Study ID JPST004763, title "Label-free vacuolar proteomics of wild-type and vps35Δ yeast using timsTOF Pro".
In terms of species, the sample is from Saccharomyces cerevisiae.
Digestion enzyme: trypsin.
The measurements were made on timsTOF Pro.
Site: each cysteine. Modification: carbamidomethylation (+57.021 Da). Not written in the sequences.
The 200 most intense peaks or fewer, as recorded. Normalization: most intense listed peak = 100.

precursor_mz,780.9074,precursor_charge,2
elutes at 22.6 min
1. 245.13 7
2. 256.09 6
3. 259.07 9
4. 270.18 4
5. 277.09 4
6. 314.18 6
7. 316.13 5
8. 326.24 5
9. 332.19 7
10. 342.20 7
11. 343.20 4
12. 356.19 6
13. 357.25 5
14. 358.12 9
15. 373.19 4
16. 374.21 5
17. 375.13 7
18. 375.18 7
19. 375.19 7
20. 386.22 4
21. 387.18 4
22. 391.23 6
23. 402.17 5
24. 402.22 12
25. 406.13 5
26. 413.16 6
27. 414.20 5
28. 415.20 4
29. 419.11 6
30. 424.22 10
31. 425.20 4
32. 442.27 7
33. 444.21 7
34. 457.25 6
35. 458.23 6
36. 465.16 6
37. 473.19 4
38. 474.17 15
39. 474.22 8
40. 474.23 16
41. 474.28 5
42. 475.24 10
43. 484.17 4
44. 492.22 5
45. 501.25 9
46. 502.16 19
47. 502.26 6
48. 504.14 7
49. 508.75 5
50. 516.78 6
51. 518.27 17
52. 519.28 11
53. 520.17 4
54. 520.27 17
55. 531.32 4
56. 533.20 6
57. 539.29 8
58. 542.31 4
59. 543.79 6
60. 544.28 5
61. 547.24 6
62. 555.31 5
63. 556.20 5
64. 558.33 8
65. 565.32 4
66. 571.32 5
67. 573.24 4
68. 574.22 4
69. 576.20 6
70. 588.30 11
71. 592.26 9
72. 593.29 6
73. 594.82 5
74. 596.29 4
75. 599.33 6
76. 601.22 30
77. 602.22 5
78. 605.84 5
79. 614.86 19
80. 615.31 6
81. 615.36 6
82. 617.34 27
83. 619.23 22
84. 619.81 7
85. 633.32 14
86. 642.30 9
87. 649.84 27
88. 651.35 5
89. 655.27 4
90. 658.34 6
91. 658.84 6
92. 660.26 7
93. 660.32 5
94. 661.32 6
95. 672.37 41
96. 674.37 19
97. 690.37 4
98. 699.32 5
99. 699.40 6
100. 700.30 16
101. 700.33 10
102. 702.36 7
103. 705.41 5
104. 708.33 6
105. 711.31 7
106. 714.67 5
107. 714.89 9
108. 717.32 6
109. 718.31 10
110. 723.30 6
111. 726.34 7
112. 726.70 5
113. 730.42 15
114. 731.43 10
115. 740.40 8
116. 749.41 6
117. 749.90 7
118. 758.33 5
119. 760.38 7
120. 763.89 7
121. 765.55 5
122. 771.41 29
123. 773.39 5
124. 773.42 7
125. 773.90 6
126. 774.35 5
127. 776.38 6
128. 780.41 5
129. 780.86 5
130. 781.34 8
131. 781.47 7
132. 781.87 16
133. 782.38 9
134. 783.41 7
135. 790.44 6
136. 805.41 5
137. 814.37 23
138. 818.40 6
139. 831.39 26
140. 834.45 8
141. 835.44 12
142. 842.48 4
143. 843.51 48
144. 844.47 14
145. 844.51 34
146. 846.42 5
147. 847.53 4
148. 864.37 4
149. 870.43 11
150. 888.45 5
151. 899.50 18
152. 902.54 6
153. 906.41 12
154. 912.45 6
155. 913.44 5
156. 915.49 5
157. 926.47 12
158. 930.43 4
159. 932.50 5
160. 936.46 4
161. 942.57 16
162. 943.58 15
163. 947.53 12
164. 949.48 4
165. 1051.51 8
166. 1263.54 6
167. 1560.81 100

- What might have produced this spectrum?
  EM[+15.9949]ENVVLLVWANK
Confidence: 99%
Lower-ranked matches: none found

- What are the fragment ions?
  259.07 b2-H2O, 277.09 b2, 314.18 y3-H2O, 326.24 internal VLL, 332.19 y3, 406.13 b3, 501.25 y4-NH3, 502.16 b4-H2O, 518.27 y4, 519.28 y4 M+1, 520.17 b4, 601.22 b5-H2O, 602.22 b5-NH3, 617.34 y5, 619.23 b5, 700.30 b6-H2O, 718.31 b6, 730.42 y6, 814.37 b7-NH3, 831.39 b7, 843.51 y7, 844.51 y7 M+1, 926.47 b8-H2O, 942.57 y8, 943.58 y8 M+1, 1560.81 precursor

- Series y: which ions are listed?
  y3, y4, y5, y6, y7 and y8.

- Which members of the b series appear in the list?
  b2, b3, b4, b5, b6 and b7.

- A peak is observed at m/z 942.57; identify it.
  m/z 942.57 is labelled y8, which refers to the last 8 residues (VLLVWANK), charge 1+.

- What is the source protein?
  ADP-ribosylation factor 3 (ARF3, P40994), residues 115 to 127.